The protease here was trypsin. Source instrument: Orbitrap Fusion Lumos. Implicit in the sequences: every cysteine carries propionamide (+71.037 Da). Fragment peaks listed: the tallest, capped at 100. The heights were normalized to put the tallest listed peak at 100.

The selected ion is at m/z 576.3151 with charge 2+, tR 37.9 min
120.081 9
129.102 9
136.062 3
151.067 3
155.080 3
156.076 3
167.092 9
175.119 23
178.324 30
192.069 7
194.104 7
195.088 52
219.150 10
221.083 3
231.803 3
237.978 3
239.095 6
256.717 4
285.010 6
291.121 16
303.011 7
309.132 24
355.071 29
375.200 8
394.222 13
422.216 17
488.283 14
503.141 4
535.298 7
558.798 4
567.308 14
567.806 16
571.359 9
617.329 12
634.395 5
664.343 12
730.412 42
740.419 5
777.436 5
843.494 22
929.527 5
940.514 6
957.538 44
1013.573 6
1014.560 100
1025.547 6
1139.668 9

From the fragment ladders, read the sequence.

For the precursor at m/z 576.3151 in charge state 2+, the neutral mass is 1150.616 Da.

y ladder (C-terminus first), start = water + proton (19.018):
y1 175.119: +156.101 = R
y3 375.200: +200.081 = a gap consistent with A + E
y4 488.283: +113.083 = L/I
y5 617.329: +129.046 = E
y6 730.412: +113.083 = L/I
y7 843.494: +113.082 = L/I
y8 957.538: +114.044 = N
y9 1014.560: +57.022 = G
Whole peptide (MH+) minus the last y ion: 137.06 = H

Beginning at a proton (1.007), read the b ions from the N-terminus:
b2 195.088: +194.081 = a gap consistent with G + H
b3 309.132: +114.044 = N
b4 422.216: +113.084 = L/I
b5 535.298: +113.082 = L/I
b6 664.343: +129.045 = E
b7 777.436: +113.093 = L/I
Whole peptide (MH+, less water) minus the last b ion: 356.18 = an unresolved gap

Reading, N- to C-terminus: HGNLLEL<200.081>R (unresolved stretches are given as masses). Mass does not tell L from I, so L stands for either.

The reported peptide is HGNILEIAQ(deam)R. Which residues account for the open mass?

AQ(deam) weighs 200.080, for the gap of 200.081.
Calculated mass 1150.609 Da; observed 1150.616 Da.

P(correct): 0.98
Annotation: y9 1014.560, b2 195.088, y8 957.538, y6 730.412, b3 309.132, y1 175.119, y7 843.494, b4 422.216, precursor-NH3^2 567.806, b3-H2O 291.121, y4 488.283, precursor-H2O^2 567.308, a4 394.222, y5 617.329, b6 664.343, a2 167.092, y3 375.200, b5 535.298, y8-NH3 940.514, b7 777.436